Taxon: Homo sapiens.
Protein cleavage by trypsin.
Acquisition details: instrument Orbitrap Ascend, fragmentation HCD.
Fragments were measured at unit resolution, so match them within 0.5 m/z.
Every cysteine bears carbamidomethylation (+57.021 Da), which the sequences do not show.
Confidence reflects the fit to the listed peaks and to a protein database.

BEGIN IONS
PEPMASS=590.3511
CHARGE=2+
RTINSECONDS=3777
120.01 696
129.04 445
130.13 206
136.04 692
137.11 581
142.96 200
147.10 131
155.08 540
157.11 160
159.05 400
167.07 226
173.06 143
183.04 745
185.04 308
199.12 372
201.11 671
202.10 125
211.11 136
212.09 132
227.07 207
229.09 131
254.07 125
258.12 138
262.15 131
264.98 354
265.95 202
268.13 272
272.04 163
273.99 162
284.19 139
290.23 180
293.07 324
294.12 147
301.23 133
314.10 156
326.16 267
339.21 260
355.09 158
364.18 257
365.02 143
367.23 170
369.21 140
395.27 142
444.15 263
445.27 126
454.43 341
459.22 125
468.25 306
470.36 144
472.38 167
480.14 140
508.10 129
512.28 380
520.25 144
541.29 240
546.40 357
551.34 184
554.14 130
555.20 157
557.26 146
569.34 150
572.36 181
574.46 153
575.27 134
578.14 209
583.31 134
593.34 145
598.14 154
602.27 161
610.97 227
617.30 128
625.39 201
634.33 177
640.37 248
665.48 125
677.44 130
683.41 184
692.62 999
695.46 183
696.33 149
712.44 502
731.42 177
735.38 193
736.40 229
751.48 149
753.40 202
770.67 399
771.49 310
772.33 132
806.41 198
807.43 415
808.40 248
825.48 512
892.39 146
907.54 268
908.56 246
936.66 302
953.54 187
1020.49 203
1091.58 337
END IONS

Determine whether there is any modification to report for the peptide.
Yes, it carries a heavy SILAC label on K10.

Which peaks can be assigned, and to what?
155.08 y1 +K[+8.0142] | 326.16 y3 +GN | 512.28 y4 +W | 625.39 y5 +L | 712.44 y6 +S | 825.48 y7 +I | 953.54 y8 +Q | 227.07 b2 +LL | 468.25 b4 +QI | 199.12 a2 | 159.05 imm W

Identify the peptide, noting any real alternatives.
LLQISLWGNK[+8.0142] (99%)

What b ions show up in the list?
b2 and b4.